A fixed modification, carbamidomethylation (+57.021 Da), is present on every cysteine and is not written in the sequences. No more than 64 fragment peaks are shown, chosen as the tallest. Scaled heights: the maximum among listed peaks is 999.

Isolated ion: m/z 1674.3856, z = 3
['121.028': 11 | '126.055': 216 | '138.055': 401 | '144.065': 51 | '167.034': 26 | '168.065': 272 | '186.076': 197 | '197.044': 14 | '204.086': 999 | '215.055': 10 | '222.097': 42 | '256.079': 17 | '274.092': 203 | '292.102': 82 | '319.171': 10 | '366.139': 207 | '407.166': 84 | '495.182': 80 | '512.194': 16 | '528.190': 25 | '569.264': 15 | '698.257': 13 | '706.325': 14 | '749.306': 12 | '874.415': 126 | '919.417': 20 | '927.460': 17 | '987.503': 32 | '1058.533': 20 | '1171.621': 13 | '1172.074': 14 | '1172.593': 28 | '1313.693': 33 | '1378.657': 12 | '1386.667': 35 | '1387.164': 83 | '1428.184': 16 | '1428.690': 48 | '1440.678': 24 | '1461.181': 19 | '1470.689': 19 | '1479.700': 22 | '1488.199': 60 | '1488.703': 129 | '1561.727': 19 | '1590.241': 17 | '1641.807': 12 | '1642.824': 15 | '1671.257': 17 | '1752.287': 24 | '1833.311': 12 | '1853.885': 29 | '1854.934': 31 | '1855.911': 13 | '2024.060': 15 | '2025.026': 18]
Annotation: [(319.17, "y3"), (569.26, "y5"), (706.33, "y6"), (874.42, "y8"), (987.50, "y9"), (1058.53, "y10"), (1171.62, "y11"), (1313.69, "y13"), (1641.81, "y16"), (1853.89, "y18"), (927.46, "y18^2"), (1172.07, "y23^2"), (749.31, "b7"), (919.42, "b9"), (138.06, "HexNAc fragment oxonium"), (144.07, "HexNAc fragment oxonium"), (168.07, "HexNAc-2H2O oxonium"), (186.08, "HexNAc-H2O oxonium"), (204.09, "HexNAc oxonium"), (274.09, "NeuAc-H2O oxonium"), (292.10, "NeuAc oxonium"), (366.14, "HexHexNAc oxonium"), (512.19, "HexHexNAcFuc oxonium"), (528.19, "Hex2HexNAc oxonium"), (1386.67, "Y0^2"), (1488.20, "Y1^2"), (1387.16, "Y0^2 M+1"), (1488.70, "Y1^2 M+1"), (1642.82, "y16 M+1")]
Candidates:
1) NISDGFDGIPDNVDAALALPAHSYSGR with an N-glycan of about 2247 Da, composition not settled, taking the precursor as the M+2 isotope peak	very likely

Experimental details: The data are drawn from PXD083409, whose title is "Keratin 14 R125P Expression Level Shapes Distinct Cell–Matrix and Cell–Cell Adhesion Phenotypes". The sample is from Homo sapiens. Sample conditions: material: integrin adhesion complexes from keratinocytes; time: 72 h culture; extract: DTBP-crosslinked integrin adhesion complex isolation, in-gel trypsin digestion. The digesting enzyme was trypsin. Spectra from Q Exactive HF.